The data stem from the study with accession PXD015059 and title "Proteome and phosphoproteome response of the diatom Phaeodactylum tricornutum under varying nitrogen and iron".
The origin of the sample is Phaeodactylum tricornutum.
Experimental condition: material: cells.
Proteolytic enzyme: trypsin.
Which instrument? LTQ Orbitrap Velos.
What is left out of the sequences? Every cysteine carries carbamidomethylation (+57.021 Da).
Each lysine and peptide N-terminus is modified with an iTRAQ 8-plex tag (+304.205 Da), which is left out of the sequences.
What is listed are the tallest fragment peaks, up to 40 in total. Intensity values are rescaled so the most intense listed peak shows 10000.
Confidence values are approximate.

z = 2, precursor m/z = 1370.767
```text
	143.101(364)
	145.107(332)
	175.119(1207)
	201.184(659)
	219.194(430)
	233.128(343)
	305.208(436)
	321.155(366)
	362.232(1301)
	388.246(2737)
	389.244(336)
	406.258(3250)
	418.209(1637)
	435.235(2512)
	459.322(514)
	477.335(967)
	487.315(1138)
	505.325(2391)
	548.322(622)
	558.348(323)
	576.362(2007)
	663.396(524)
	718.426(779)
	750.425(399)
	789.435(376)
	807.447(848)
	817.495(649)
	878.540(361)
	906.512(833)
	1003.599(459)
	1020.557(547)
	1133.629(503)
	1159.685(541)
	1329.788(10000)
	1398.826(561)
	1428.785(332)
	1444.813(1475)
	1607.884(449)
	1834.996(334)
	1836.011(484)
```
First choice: TVASSGVGGLYN(deam)GIGVSVVGIIPYR (prob. 99%)
Calculated mass: 2739.5114 Da
Bonds covered: 18 of 24
Protein match: ADP/ATP translocase (PTTT1_LOCUS19544, A0A8J9X2W8)
Taxon: Phaeodactylum tricornutum
Annotation:
| m/z | ion |
|---|---|
| 1329.788 | y13 |
| 406.258 | b1 |
| 435.235 | y3 |
| 505.325 | b2 |
| 576.362 | b3 |
| 418.209 | y3-17 |
| 1444.813 | y14 |
| 175.119 | y1 |
| 487.315 | b2-18 |
| 477.335 | a2 |
| 807.447 | b6 |
| 906.512 | b7 |
| 718.426 | y6 |
| 817.495 | y7 |
| 548.322 | y4 |
| 1020.557 | b9 |
| 1159.685 | y11 |
| 663.396 | b4 |
| 1133.629 | b10 |
| 1836.011 | y18+i |
| 1003.599 | y9 |
| 1607.884 | y15 |
| 750.425 | b5 |
| 789.435 | b6-18 |
| 321.155 | y2-17 |
| 1834.996 | y18 |
| 558.348 | b3-18 |